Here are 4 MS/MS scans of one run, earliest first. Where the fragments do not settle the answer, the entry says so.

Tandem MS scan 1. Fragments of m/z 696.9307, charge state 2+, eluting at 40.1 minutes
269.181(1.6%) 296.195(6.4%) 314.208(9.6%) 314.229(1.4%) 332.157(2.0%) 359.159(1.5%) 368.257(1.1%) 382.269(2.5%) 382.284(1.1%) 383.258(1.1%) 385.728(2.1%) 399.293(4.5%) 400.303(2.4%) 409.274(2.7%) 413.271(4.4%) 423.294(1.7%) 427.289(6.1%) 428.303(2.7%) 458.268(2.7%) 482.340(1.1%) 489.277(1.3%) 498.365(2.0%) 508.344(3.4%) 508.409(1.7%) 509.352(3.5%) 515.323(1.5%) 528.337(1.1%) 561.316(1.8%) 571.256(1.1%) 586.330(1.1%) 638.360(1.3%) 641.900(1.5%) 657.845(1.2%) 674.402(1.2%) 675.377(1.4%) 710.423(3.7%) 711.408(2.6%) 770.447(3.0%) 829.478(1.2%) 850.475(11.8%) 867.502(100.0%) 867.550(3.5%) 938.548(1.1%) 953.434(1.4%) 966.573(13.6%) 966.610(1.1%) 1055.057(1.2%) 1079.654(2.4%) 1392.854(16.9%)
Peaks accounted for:
ion	m/z
y4	458.268
y7	770.447
y7^2	385.728
y8	867.502
y9	966.573
y10	1079.654
b3	314.208
b4	427.289
y8-17	850.475
b3-18	296.195
b4-18	409.274
b5-18	508.344
a4	399.293
parent	1392.854
Plausible peptides:
1. LTVLVPPSKPVSR (highly likely)
Chemical formula: C64H113N17O17
Monoisotopic mass: 1391.8500 Da
Bond coverage: 5 of 12

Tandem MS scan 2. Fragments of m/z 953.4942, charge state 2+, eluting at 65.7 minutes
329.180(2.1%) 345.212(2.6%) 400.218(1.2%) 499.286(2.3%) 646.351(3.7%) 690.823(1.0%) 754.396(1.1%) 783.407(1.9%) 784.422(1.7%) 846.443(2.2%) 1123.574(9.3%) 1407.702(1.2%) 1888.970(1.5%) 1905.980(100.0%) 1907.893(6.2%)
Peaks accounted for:
ion	m/z
y3	345.212
y10	1123.574
y12	1407.702
b3	329.180
b4	400.218
b5	499.286
b6	646.351
b7	783.407
parent	1905.980
Plausible peptides:
1. TNIAVFHPTFGVNYPTK (highly likely)
Chemical formula: C90H132N22O24
Monoisotopic mass: 1904.9785 Da
Bond coverage: 6 of 16

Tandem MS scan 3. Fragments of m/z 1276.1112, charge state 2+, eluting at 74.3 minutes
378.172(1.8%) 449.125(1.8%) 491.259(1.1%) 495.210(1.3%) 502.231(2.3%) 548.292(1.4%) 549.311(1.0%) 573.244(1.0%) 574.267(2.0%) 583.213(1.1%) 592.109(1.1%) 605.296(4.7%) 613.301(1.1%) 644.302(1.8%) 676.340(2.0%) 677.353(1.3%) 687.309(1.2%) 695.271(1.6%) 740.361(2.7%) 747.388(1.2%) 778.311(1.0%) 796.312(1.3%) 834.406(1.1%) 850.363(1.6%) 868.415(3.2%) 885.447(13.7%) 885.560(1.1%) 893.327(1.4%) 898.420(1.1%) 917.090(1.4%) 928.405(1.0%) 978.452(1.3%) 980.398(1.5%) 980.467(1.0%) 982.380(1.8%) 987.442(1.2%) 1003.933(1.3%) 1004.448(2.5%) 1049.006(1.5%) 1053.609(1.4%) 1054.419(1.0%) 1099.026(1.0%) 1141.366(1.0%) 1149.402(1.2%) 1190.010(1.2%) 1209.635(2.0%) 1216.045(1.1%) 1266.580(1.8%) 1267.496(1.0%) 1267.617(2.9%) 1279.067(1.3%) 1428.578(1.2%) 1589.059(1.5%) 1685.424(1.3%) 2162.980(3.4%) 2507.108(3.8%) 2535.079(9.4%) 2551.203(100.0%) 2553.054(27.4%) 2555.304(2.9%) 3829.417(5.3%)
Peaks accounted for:
ion	m/z
y4	502.231
y6	687.309
y7	850.363
b6	644.302
b8	885.447
b12	1209.635
b7-17	740.361
b8-17	868.415
parent-17^2	1267.617
parent	2551.203
Plausible peptides:
1. INEVGMLQPAGVTVYEYNAPDDR (highly likely)
Chemical formula: C111H171N29O38S
Monoisotopic mass: 2550.2061 Da
Bond coverage: 6 of 22

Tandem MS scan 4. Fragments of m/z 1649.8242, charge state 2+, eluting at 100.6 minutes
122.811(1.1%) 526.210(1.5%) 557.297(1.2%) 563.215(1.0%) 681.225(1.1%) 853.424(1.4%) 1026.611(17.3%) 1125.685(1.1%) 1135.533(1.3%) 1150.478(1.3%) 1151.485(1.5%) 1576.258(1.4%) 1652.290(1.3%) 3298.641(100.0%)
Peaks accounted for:
ion	m/z
y9	1026.611
y10	1125.685
b10	1150.478
parent	3298.641
b10 13C	1151.485
Plausible peptides:
1. IYEDSDADLQLEGFYDEVAVPLLSDIQLK (about even)

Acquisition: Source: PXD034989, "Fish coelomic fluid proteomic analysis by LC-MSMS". The digest was prepared with trypsin. Instrument for these spectra: timsTOF Pro.